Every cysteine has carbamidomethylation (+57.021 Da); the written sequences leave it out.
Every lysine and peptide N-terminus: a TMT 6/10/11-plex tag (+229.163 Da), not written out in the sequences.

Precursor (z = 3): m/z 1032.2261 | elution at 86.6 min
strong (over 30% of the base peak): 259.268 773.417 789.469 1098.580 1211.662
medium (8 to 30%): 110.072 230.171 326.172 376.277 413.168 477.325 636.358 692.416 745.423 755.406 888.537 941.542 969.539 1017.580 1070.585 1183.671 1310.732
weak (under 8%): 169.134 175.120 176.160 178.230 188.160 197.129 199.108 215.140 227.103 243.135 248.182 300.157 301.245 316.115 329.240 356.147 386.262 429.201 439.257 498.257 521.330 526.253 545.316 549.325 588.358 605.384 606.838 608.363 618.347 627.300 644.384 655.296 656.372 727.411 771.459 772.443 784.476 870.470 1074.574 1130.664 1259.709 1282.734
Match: VGYSHPVEIVPEEGIEIEVPSQTK
Confidence in the match: 99%
Also possible: none
Modified residues: only the fixed ones | Bond coverage: 19 of 23 | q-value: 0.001 | Taxon: Bacillus subtilis | Order taken from the database: P11-I15
Labelled peaks: y1 +K 376.277, y2 +T 477.325, y3 +Q 605.384, y4 +S 692.416, y5 +P 789.469, y6 +V 888.537, y7 +E 1017.580, y8 +I 1130.664, y9 +E 1259.709, b1 +V 329.240, b2 +G 386.262, b3 +Y 549.325, b4 +S 636.358, b5 +H 773.417, b6 +P 870.470, b7 +V 969.539, b8 +E 1098.580, b9 +I 1211.662, b10 +V 1310.732, y3-NH3 588.358, y5-H2O 771.459, y5-NH3 772.443, b4-H2O 618.347, b5-H2O 755.406, a1 301.245, a3 521.330, a4 608.363, a5 745.423, a7 941.542, a8 1070.585, a9 1183.671, a10 1282.734, int PV-CO 169.134, int PV 197.129, int PE-CO 199.108, int EI-CO 215.140, int PE 227.103, int EI 243.135, int EGI 300.157, int EEG 316.115, int PVE 326.172, int PEE 356.147, int PEEG 413.168, int EEGI 429.201, int PVEI 439.257, int PEEGI 526.253, int PEEGIE 655.296, H immonium 110.072, cleaved tag 230.171

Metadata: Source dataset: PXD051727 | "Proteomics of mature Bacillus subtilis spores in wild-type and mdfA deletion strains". Organism: Bacillus subtilis PY79. Spores lysed in 8 M urea, reduced with TCEP, alkylated with chloroacetamide, digested with LysC and trypsin, C18 desalted, TMT10plex labelled, high-pH reversed-phase fractionated into 8 fractions; nano-UPLC C18 with Orbitrap Fusion Lumos HCD data-dependent acquisition. Sample details: strain: PY79; material: mature spores; extract: high pH reversed-phase peptide fraction; fraction: 3. Digested with trypsin.